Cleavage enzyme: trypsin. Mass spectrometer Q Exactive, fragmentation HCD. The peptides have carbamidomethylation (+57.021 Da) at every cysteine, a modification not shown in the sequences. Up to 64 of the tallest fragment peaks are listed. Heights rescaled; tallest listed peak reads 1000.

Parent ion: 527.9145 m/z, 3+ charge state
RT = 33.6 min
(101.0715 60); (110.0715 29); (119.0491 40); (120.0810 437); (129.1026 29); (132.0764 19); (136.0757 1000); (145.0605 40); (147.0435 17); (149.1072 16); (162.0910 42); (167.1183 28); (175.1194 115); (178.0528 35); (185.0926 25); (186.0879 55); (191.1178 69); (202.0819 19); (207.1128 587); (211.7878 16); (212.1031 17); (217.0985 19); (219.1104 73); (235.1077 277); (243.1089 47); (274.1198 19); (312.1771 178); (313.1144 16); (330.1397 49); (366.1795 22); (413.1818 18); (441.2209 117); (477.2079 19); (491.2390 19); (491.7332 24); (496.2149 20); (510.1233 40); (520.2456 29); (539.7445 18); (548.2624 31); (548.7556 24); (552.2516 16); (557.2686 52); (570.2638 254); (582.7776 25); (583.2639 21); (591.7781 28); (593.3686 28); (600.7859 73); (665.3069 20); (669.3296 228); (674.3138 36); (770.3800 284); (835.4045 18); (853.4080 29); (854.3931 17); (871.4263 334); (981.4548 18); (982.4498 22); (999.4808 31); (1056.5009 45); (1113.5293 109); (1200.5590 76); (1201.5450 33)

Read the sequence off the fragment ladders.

The neutral mass of the precursor (m/z 527.9145, 3+) is 1580.722 Da.

y ions in order from the C-terminus, measured from water plus a proton (19.018):
y1 175.1194: +156.1016 = R
y2 312.1771: +137.0577 = H
y3 441.2209: +129.0438 = E
y4 570.2638: +129.0429 = E
y5 669.3296: +99.0658 = V
y6 770.3800: +101.0504 = T
y7 871.4263: +101.0463 = T
y8 999.4808: +128.0545 = Q
y9 1056.5009: +57.0201 = G
y10 1113.5293: +57.0284 = G
y11 1200.5590: +87.0297 = S
Between the last y ion and the whole peptide (MH+): 381.17 = a gap, not read here

So far the sequence reads {381.17}SGGQTTVEEHR, with masses in place of the unread parts.

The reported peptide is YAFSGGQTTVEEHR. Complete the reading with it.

381.17 = YAF (calculated 381.169)
The peptide's calculated mass is 1580.722 Da.

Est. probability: 99%
Marked peaks: 136.08 [Y immonium]; 207.11 [a2]; 120.08 [F immonium]; 871.43 [y7]; 770.38 [y6]; 235.11 [b2]; 570.26 [y4]; 669.33 [y5]; 312.18 [y2]; 441.22 [y3]; 175.12 [y1]; 1113.53 [y10]; 1200.56 [y11]; 600.79 [y11^2]; 101.07 [Q immonium]; 186.09 [internal-GQ]; 557.27 [y10^2]; 330.14 [internal-SGGQ]; 243.11 [internal-GGQ]; 1056.50 [y9]; 145.06 [internal-SG]; 674.31 [y12^2]; 548.26 [y10-H2O^2]; 999.48 [y8]; 110.07 [H immonium]; 853.41 [y7-H2O]; 520.25 [y9-NH3^2]; 591.78 [y11-H2O^2]; 491.73 [y8-NH3^2]; 548.76 [y10-NH3^2]; 982.45 [y8-NH3]; 665.31 [y12-H2O^2]; 217.10 [b2-H2O]; 202.08 [internal-SGG]; 491.24 [y8-H2O^2]; 854.39 [y7-NH3]; 552.25 [y4-H2O]